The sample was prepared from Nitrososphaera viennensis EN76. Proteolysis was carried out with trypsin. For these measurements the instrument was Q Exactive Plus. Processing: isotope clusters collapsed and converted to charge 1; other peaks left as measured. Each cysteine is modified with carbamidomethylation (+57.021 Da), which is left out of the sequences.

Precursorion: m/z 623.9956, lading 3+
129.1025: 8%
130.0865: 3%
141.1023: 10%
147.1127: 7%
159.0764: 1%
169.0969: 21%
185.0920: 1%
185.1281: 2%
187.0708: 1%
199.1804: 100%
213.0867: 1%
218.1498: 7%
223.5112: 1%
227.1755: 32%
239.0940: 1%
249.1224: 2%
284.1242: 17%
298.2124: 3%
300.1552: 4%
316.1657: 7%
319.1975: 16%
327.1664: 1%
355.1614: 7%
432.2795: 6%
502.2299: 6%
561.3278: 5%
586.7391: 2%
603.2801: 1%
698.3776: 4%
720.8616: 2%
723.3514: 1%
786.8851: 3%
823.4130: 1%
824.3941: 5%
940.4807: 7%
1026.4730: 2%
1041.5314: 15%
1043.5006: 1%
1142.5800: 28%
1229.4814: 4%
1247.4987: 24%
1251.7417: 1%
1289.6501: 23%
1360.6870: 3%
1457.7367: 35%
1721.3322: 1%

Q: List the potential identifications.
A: IIADPAFTTNQHEITAK (99%)

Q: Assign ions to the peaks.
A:
  147.1127 y1 +K
  218.1498 y2 +A
  319.1975 y3 +T
  432.2795 y4 +I
  561.3278 y5 +E
  698.3776 y6 +H
  940.4807 y8 +NQ
  1041.5314 y9 +T
  1142.5800 y10 +T
  1289.6501 y11 +F
  1360.6870 y12 +A
  1457.7367 y13 +P
  786.8851 y14++ +D
  227.1755 b2 +II
  298.2124 b3 +A
  129.1025 y1-H2O
  130.0865 y1-NH3
  720.8616 y13-NH3++
  199.1804 a2
  141.1023 int PA-CO
  159.0764 int AD-CO
  169.0969 int PA
  185.0920 int DP-CO
  185.1281 int IA
  187.0708 int AD
  213.0867 int DP
  249.1224 int FT
  284.1242 int ADP
  300.1552 int IAD
  316.1657 int PAF
  355.1614 int ADPA